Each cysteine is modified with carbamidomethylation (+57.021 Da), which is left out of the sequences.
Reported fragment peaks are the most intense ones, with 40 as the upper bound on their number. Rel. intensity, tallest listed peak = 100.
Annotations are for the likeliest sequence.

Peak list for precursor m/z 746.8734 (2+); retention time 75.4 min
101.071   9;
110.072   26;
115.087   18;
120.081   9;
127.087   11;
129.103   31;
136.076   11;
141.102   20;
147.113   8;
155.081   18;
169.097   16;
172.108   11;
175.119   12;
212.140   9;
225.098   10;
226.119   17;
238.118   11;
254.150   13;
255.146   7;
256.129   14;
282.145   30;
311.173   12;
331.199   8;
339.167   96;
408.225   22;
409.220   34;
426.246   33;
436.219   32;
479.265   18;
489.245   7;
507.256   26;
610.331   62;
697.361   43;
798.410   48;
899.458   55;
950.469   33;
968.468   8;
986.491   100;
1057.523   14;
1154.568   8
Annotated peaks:
y10: 986.491
b4: 339.167
y6: 610.331
y9: 899.458
y8: 798.410
y7: 697.361
y4-NH3: 409.220
y4: 426.246
b5: 436.219
b3: 282.145
b6: 507.256
a5: 408.225
internal-PA-CO: 141.102
internal-GP: 155.081
internal-GPA: 226.119
internal-PA: 169.097
y11: 1057.523
internal-PAS: 256.129
a3: 254.150
a4: 311.173
y1: 175.119
internal-PAS-H2O: 238.118
internal-GP-CO: 127.087
Imm-Q: 101.071
y2-NH3: 255.146
b6-H2O: 489.245
Ranking:
1. (-17.03)-QGLGPASTTSPSPGPR: very strong, 99%
Mass error: +0.3 ppm | Backbone bonds with an ion: 10 of 15 | Protein match: Rho GTPase-activating protein 4 (ARHGAP4, P98171) | Residues: 890-905 | Taxon: Homo sapiens | Measured neutral mass: 1491.732 Da

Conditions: In terms of species, the sample is from Homo sapiens. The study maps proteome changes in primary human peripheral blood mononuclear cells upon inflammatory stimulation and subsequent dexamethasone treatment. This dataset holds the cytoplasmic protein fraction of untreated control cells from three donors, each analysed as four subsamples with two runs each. Sample conditions: material: peripheral blood mononuclear cells; treatment: untreated control; extract: cytoplasmic proteins; method: LC-MS/MS, Q Exactive. Proteolysis was carried out with trypsin. Precursor fragmentation: HCD.